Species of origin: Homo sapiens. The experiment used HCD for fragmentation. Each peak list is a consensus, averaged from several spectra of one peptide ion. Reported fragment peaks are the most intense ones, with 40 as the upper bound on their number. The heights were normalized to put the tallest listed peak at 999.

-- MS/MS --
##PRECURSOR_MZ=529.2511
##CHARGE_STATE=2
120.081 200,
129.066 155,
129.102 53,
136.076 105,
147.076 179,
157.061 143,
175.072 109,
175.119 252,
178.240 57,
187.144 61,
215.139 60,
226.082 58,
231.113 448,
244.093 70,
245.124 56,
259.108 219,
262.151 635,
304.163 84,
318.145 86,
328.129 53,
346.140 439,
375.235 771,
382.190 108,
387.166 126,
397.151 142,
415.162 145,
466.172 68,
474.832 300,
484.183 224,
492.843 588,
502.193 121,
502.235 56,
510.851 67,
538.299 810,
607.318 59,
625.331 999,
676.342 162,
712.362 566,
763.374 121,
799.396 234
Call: Q[Gln->pyro-Glu]FSSSYLSR
Est. probability: 99%
Modified residues: cyclisation to pyroglutamate on Q1
Formula: C47H68N12O16
Theoretical neutral mass: 1056.4876 Da
Intensity explained: 73%
Protein: Keratin, type I cytoskeletal 9 (KRT9, P35527)
Location: 5-13
Taxon: Homo sapiens
Order not fixed by the main ion series: Q1-F2
Matched peaks:
mz,ion
625.331,y5
538.299,y4
375.235,y3
262.151,y2
712.362,y6
231.113,a2
346.140,b3
175.119,y1
799.396,y7
259.108,b2
120.081,F immonium
147.076,internal SS-CO
415.162,b4-H2O
157.061,internal SS-H2O
502.193,b5-H2O
175.072,internal SS
136.076,Y immonium
318.145,a3
304.163,y5-H2O^2
607.318,y5-H2O
245.124,y2-NH3
328.129,b3-H2O